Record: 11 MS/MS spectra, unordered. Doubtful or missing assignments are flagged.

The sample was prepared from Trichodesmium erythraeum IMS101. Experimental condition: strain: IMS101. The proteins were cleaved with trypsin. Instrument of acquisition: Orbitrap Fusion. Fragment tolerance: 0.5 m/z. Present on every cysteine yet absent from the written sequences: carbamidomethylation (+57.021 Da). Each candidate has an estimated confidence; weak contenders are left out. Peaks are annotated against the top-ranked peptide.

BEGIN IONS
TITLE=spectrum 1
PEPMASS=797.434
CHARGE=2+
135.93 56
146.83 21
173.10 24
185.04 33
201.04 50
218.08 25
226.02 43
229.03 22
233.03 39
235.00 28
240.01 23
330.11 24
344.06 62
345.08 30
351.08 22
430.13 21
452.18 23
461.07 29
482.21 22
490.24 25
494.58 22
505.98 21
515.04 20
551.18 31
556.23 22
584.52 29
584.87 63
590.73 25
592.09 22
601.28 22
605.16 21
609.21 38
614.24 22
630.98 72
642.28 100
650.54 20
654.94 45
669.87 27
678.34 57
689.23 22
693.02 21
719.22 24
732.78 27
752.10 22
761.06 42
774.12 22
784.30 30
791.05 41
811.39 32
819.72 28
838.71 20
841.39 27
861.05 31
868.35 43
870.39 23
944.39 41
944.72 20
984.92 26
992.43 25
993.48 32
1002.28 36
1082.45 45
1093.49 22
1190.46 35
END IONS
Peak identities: 146.83 [y1 +K]; 490.24 [y4 +DLD]; 944.39 [y8]; 590.73 [y10++ +HV]; 201.04 [b2 +SL]; 551.18 [b5 +VNH]; 173.10 [a2]
Shortlist:
- SLVNHVNNLLDLDK (prob. 90%)
Mods: none
Matched intensity: 11%
Organism: Trichodesmium erythraeum
Residues the ladder does not order: S1-L2, V3-N4, N7-L10, D11-D13

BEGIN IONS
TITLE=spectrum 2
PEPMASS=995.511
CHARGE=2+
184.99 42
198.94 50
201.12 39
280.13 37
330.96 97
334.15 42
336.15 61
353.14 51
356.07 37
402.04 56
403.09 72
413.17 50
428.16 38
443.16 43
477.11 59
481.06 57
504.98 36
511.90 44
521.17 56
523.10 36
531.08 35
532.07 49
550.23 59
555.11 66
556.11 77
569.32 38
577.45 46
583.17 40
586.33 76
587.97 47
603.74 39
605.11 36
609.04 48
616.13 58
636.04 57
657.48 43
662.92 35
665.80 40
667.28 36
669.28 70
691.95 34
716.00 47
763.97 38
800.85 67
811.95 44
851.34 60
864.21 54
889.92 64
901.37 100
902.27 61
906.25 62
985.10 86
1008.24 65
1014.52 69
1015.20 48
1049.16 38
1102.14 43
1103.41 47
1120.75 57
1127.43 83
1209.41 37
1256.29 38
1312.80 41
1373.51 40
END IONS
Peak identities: 402.04 [y3 +LNR]; 586.33 [y5 +AI]; 864.21 [y7 +MM(+15.99)]; 555.11 [b5]
Shortlist:
- (-17.03)-QLSENPFLLTMM(+15.99)AILNR (prob. 55%)
- (-17.03)-QLSENPFLLTM(+15.99)MAILNR (prob. 35%)
Organism: Trichodesmium erythraeum

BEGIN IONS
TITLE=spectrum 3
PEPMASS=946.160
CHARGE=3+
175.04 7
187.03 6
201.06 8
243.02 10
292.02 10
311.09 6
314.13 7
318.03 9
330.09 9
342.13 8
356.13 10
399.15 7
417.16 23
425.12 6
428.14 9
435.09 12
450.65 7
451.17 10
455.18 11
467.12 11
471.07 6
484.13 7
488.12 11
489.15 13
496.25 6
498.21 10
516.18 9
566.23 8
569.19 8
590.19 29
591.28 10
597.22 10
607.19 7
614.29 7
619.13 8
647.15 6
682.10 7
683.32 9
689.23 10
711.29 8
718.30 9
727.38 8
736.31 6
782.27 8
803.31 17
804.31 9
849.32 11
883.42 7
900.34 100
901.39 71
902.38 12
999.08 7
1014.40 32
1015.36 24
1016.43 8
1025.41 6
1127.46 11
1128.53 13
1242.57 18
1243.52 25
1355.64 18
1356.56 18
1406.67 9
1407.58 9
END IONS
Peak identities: 175.04 [y1 +R]; 489.15 [y4 +QVS]; 590.19 [y5 +T]; 689.23 [y6 +V]; 803.31 [y7 +N]; 900.34 [y8 +P]; 450.65 [y8++]; 1014.40 [y9 +N]; 1127.46 [y10 +L]; 1242.57 [y11 +D]; 1355.64 [y12 +I]; 849.32 [y16++]; 187.03 [b2 +VS]; 435.09 [b4 +FT]; 736.31 [b7 +VAM]; 471.07 [y4-H2O]; 883.42 [y8-NH3]; 417.16 [b4-H2O]; 516.18 [b5-H2O]; 718.30 [b7-H2O]; 1243.52 [y23-NH3++ or y23-H2O++]; 591.28 [y5 isotope]; 804.31 [y7 isotope]; 901.39 [y8 isotope]; 1015.36 [y9 isotope]; 1356.56 [y12 isotope]
Shortlist:
- VSFTVAMYQLGGQVIDLNPNVTQVSR (prob. 99%)
Mods: none
Matched intensity: 61%
Organism: Trichodesmium erythraeum
Residues the ladder does not order: V1-S2, F3-T4, V5-M7, Y8-L10, G11-V14, Q23-S25

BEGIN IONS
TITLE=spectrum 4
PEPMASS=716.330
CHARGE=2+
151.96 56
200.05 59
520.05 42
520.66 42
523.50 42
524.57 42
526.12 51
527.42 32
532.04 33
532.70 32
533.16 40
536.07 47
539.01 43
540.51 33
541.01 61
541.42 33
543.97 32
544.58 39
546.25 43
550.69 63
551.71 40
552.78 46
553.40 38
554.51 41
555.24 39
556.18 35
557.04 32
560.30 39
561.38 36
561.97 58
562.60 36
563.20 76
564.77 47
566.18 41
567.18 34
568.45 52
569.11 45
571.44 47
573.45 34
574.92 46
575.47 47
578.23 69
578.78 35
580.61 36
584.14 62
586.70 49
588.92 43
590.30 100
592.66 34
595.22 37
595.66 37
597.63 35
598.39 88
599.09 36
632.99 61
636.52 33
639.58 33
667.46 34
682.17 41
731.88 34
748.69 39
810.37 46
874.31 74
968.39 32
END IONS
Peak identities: 563.20 [y5]; 874.31 [y8 +PDV]; 200.05 [b2 +AQ]
Shortlist:
- AQAEGTPDVPSM(+15.99)GR (prob. 60%)

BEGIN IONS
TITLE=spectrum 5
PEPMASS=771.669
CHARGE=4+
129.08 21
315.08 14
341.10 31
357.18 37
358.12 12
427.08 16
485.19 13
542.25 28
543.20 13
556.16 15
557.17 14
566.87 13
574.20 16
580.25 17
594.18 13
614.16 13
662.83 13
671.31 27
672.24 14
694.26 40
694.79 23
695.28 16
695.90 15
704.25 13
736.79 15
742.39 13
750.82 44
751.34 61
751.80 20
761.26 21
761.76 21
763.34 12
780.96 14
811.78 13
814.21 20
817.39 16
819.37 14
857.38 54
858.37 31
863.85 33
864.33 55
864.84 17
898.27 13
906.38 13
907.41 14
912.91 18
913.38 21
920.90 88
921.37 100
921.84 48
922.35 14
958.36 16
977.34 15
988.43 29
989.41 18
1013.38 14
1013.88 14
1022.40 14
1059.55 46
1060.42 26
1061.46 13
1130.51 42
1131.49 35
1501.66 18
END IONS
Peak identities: 357.18 [y3 +PLK]; 485.19 [y4 +K]; 542.25 [y5 +G]; 671.31 [y6 +E]; 857.38 [y8 +SV]; 988.43 [y9 +M]; 1059.55 [y10 +A]; 1130.51 [y11 +A]; 906.38 [y17++]; 427.08 [b4]; 556.16 [b5 +E]; 1022.40 [b10]; 580.25 [b11++ +H]; 694.26 [b13++ +ID]; 751.34 [b14++ +L]; 864.33 [b16++ +PE]; 921.37 [b17++ +N]; 977.34 [b18++ +I]; 1013.38 [b19++ +A]; 129.08 [y1-H2O]; 763.34 [b7-H2O]; 358.12 [y3 isotope]; 543.20 [y5 isotope]; 672.24 [y6 isotope]; 858.37 [y8 isotope]; 989.41 [y9 isotope]; 1060.42 [y10 isotope]; 1131.49 [y11 isotope]
Shortlist:
- VAQQEKPGAIHIDLPENIAAMSVEGKPLK (prob. 99%)
Mods: none
Matched intensity: 53%
Organism: Trichodesmium erythraeum
Residues the ladder does not order: V1-Q4, K6-I10, P15-E16, S22-V23, P27-K29

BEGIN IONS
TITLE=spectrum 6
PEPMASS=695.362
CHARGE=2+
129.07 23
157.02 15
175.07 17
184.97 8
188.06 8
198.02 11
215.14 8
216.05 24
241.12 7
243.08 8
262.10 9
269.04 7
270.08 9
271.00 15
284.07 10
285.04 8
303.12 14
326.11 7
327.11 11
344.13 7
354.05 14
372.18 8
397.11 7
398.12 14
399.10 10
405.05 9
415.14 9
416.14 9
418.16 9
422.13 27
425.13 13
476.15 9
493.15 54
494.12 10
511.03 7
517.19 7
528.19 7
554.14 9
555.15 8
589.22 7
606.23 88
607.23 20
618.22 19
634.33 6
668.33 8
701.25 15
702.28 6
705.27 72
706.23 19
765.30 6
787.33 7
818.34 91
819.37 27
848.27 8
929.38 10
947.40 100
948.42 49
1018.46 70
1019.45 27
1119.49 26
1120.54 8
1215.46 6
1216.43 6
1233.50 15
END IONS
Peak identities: 175.07 [y1 +R]; 262.10 [y2 +S]; 422.13 [y3 +C]; 493.15 [y4 +A]; 606.23 [y5 +L]; 705.27 [y6 +V]; 818.34 [y7 +L]; 947.40 [y8 +E]; 1018.46 [y9 +A]; 1119.49 [y10 +T]; 1233.50 [y11 +N]; 157.02 [b2 +GV]; 271.00 [b3 +N]; 372.18 [b4 +T]; 405.05 [y3-NH3]; 476.15 [y4-NH3]; 589.22 [y5-NH3]; 929.38 [y8-H2O]; 1216.43 [y11-NH3]; 354.05 [b4-H2O]; 425.13 [b5-H2O]; 554.14 [b6-H2O]; 668.33 [b7-NH3]; 129.07 [a2]; 243.08 [a3]; 344.13 [a4]; 415.14 [a5]; 494.12 [y4 isotope]; 607.23 [y5 isotope]; 706.23 [y6 isotope]; 819.37 [y7 isotope]; 948.42 [y8 isotope]; 1019.45 [y9 isotope]; 1120.54 [y10 isotope]
Shortlist:
- GVNTAELVLACSR (prob. 99%)
Mods: only the fixed ones
Matched intensity: 76%
Organism: Trichodesmium erythraeum
Residues the ladder does not order: G1-V2

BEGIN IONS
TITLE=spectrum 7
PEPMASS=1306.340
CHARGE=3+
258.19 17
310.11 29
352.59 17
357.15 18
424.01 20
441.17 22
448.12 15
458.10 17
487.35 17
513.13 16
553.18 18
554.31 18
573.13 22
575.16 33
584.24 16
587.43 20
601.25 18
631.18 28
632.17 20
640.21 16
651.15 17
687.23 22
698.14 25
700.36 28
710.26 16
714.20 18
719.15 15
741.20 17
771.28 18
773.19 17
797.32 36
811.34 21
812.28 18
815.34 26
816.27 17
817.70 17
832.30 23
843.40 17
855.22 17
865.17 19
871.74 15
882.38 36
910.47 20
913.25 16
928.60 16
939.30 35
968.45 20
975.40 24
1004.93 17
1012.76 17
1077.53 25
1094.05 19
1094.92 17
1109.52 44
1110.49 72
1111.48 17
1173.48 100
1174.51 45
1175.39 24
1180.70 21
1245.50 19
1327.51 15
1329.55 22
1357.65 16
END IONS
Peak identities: 487.35 [y4]; 601.25 [y5 +N]; 771.28 [y7 +GL]; 1173.48 [y11]; 587.43 [y11++]; 258.19 [b3 +TVG]; 700.36 [b8-H2O]; 1357.65 [b14-NH3]; 1012.76 [b20-H2O++]; 1174.51 [y11 isotope]
Shortlist:
- TVGAM(+15.99)NGAISTEILNPTELLEQVQFAPSM(+15.99)AGLNLVQK (prob. 60%)

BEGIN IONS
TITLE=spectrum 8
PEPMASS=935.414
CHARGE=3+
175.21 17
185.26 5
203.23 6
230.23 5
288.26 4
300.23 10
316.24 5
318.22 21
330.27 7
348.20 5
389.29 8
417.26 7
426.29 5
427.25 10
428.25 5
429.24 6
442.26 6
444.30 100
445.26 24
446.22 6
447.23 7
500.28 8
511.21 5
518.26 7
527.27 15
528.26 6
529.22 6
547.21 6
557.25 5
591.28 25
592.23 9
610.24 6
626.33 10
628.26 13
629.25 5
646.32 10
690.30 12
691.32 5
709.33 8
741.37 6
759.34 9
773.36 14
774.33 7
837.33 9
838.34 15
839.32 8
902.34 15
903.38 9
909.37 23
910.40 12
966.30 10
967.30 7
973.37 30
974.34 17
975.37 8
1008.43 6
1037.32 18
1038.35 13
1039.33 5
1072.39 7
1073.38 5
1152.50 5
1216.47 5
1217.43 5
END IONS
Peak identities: 175.21 [y1 +R]; 444.30 [y4 +PGD]; 591.28 [y5 +M(+15.99)]; 690.30 [y6 +V]; 837.33 [y7 +M(+15.99)]; 966.30 [y8 +E]; 1037.32 [y9 +A]; 203.23 [b2 +TT]; 318.22 [b3 +D]; 417.26 [b4 +V]; 518.26 [b5 +T]; 646.32 [b7 +GA]; 759.34 [b8 +I]; 426.29 [y4-H2O]; 427.25 [y4-NH3]; 300.23 [b3-H2O]; 500.28 [b5-H2O]; 557.25 [b6-H2O]; 628.26 [b7-H2O]; 741.37 [b8-H2O]; 445.26 [y4 isotope]; 592.23 [y5 isotope]; 629.25 [b7-H2O isotope]; 691.32 [y6 isotope]; 967.30 [y8 isotope]; 1038.35 [y9 isotope]
Shortlist:
- TTDVTGAIESFTADDGSVAEM(+15.99)VM(+15.99)PGDR (prob. 99%)
Mods: oxidation on M21 and oxidation on M23
Matched intensity: 53%
Organism: Trichodesmium erythraeum
Residues the ladder does not order: G6-A7, E9-V18, P24-D26

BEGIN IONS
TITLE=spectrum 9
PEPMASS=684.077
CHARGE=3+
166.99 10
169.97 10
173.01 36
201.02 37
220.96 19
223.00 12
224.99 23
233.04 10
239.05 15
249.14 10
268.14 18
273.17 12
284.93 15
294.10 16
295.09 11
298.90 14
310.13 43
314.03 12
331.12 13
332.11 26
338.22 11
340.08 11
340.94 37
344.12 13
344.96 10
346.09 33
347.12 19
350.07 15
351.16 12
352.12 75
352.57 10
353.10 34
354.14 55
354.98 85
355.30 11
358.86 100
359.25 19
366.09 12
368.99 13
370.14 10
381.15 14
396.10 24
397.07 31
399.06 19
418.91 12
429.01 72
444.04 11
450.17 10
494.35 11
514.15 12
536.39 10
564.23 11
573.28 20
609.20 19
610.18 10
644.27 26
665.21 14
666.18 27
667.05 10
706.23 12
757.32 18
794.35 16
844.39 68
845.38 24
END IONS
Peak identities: 331.12 [y3 +LAK]; 444.04 [y4 +I]; 573.28 [y5 +E]; 644.27 [y6 +A]; 757.32 [y7 +I]; 844.39 [y8 +S]; 201.02 [b2 +SI]; 173.01 [a2]; 845.38 [y8 isotope]
Shortlist:
- SIIPIGLLDNAVSIAEILAK (prob. 90%)
Mods: none
Matched intensity: 17%
Organism: Trichodesmium erythraeum
Residues the ladder does not order: S1-I2, I3-V12, L18-K20

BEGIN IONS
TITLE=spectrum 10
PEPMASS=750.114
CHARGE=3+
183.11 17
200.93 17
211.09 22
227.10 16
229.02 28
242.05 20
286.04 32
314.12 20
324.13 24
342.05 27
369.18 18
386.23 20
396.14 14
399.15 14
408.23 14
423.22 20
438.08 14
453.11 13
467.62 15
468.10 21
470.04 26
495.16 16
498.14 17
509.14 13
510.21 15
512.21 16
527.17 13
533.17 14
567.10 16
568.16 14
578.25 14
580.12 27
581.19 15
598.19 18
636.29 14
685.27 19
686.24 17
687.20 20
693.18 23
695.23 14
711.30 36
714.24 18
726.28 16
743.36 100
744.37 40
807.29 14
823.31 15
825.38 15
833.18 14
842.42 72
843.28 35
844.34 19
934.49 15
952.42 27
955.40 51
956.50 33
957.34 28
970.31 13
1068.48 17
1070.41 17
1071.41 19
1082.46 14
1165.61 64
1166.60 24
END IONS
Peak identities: 743.36 [y7]; 842.42 [y8 +V]; 955.40 [y9 +L]; 1165.61 [y11 +PL]; 242.05 [b2 +LQ]; 527.17 [b5 +DGI]; 711.30 [b7 +LA]; 726.28 [y7-NH3]; 825.38 [y8-NH3]; 396.14 [b4-H2O]; 510.21 [b5-NH3]; 952.42 [b10-H2O]; 533.17 [b11-H2O++]; 1068.48 [y10 or y21++]; 744.37 [y7 isotope]; 843.28 [y8 isotope]; 956.50 [y9 isotope]; 1166.60 [y11 isotope]
Shortlist:
- LQDGILAGTTLPLLVGVNNLVK (prob. 90%)
Mods: none
Matched intensity: 42%
Organism: Trichodesmium erythraeum
Residues the ladder does not order: L1-Q2, D3-I5, L6-A7, G8-L11, P12-L13, G16-K22

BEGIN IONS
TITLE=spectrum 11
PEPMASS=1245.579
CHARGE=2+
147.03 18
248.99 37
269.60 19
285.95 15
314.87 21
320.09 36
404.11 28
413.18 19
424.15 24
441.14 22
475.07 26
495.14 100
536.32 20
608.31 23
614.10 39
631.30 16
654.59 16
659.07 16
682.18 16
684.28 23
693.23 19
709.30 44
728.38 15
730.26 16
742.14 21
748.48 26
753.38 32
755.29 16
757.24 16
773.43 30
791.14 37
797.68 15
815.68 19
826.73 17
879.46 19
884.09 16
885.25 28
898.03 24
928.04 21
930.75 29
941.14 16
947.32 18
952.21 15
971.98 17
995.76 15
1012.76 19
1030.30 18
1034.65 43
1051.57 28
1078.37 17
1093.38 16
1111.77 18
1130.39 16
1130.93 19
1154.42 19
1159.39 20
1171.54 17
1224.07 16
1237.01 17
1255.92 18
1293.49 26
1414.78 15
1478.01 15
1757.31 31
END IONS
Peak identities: 147.03 [y1 +K]; 424.15 [y3 +YN]; 495.14 [y4 +A]; 608.31 [y5 +L]; 709.30 [y6 +T]; 1051.57 [y10]; 1293.49 [y12 +EL]; 248.99 [b2 +M(+15.99)T]; 320.09 [b3 +A]; 1093.38 [b11-NH3]
Shortlist:
- M(+15.99)TAMSNASDNASELAGTLTLAYNK (prob. 80%)
- MTAM(+15.99)SNASDNASELAGTLTLAYNK (prob. 10%)
Organism: Trichodesmium erythraeum